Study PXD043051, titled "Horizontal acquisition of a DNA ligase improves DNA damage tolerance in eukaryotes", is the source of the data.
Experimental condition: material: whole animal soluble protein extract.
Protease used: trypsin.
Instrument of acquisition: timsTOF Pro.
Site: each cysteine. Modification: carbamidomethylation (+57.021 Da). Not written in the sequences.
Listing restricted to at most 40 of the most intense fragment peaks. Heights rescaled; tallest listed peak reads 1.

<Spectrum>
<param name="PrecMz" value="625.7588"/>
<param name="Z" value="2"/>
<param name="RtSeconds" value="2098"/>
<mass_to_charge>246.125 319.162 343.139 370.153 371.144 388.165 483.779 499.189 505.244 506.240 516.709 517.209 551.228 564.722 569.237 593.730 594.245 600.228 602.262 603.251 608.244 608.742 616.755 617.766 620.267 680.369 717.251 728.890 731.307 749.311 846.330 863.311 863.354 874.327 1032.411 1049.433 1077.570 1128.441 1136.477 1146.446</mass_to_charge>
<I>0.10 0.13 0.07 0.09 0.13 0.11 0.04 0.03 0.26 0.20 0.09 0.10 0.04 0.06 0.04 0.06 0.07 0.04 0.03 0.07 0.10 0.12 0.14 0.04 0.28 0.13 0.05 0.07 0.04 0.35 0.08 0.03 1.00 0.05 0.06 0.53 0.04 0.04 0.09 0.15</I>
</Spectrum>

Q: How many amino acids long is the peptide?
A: 10 residues in total.

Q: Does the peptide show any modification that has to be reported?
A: No modification to report.

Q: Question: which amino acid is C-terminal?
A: K, lysine.

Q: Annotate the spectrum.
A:
319.162 y3 +GDK
505.244 y4 +W
620.267 y5 +D
749.311 y6 +E
863.354 y7 +N
1049.433 y8 +W
1136.477 y9 +S
388.165 b3 +NSW
602.262 y5-H2O
731.307 y6-H2O
846.330 y7-NH3
1032.411 y8-NH3
516.709 y8-NH3++
370.153 b3-H2O
616.755 p-H2O++
517.209 y8-NH3++ iso1

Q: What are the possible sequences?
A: NSWNEDWGDK
Estimated probability: 99%

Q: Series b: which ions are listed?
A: b3.